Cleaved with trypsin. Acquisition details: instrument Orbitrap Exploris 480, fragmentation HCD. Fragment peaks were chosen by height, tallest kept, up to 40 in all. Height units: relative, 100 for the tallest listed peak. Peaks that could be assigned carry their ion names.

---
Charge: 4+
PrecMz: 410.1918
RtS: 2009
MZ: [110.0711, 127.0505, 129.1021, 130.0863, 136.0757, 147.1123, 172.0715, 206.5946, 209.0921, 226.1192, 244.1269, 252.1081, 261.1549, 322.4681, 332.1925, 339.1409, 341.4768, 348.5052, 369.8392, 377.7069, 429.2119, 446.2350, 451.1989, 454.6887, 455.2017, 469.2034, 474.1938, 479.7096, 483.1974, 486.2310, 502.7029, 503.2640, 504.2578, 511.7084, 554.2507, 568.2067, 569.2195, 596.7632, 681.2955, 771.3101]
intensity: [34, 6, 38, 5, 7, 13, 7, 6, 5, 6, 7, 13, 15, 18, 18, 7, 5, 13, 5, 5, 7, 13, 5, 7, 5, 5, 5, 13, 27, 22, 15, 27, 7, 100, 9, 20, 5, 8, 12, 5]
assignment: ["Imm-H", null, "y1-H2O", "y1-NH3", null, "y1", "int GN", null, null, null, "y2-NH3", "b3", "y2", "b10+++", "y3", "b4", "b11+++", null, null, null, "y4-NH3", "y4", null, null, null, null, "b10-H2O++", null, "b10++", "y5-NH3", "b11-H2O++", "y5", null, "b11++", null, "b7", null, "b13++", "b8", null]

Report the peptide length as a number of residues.
17 residues in total.

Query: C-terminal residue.
Residue: lysine (K).

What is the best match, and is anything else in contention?
GGHSGGDIHM[+15.9949]GLGNANK 99%

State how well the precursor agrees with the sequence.
By calculation the m/z is 410.1917, which means an error of +0.3 ppm.